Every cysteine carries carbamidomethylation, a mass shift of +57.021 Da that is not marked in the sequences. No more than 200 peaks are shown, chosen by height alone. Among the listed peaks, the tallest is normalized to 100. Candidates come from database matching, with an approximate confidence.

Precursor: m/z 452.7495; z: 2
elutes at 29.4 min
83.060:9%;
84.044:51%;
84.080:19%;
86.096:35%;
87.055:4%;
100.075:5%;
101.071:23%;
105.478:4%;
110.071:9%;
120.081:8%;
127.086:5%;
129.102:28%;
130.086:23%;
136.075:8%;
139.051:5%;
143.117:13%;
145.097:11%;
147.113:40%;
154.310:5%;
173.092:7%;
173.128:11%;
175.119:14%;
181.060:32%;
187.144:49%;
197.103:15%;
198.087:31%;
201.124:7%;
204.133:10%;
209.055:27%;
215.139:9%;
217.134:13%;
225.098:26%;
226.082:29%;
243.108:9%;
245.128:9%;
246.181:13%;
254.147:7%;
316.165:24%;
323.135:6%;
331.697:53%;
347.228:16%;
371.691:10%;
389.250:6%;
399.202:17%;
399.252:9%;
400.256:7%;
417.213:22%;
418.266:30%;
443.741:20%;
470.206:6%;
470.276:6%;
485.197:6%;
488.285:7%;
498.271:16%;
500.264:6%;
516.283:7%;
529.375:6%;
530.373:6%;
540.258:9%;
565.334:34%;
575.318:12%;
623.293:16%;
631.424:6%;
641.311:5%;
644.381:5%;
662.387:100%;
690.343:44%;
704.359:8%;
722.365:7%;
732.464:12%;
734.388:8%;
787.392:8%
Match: QNPFATVK, 99%
Modified residues: none
Formula: C41H65N11O12
Theoretical neutral mass: 903.4814 Da
Precursor error: +3.3 ppm
Matched intensity: 52%
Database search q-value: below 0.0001
Precursor neutral mass: 903.484 Da
Order not shown by the fragments: Q1-N2
Assignments:
| m/z | ion |
|---|---|
| 662.387 | y6 |
| 331.697 | y6++ |
| 84.044 | imm Q-NH3 |
| 147.113 | y1 |
| 565.334 | y5 |
| 418.266 | y4 |
| 226.082 | b2-NH3 |
| 129.102 | y1-H2O |
| 225.098 | b2-H2O |
| 316.165 | PFA internal |
| 130.086 | y1-NH3 |
| 101.071 | a1 |
| 417.213 | PFAT internal |
| 443.741 | p-H2O++ |
| 84.080 | imm K-NH3 |
| 347.228 | y3 |
| 246.181 | y2 |
| 243.108 | b2 |
| 540.258 | b5-H2O |
| 120.081 | imm F |
| 400.256 | y4-H2O |
| 201.124 | y4-NH3++ |
| 516.283 | PFATV internal |
| 323.135 | b3-NH3 |
| 470.206 | b4-NH3 |
| 644.381 | y6-H2O |
| 87.055 | imm N |

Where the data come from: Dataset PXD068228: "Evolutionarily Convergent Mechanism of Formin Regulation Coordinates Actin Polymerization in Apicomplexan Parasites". The sample comes from Toxoplasma gondii ME49. Conditions of this sample: strain: ME49; extract: in-gel tryptic digest. The protease here was trypsin. Data were collected on Orbitrap Eclipse.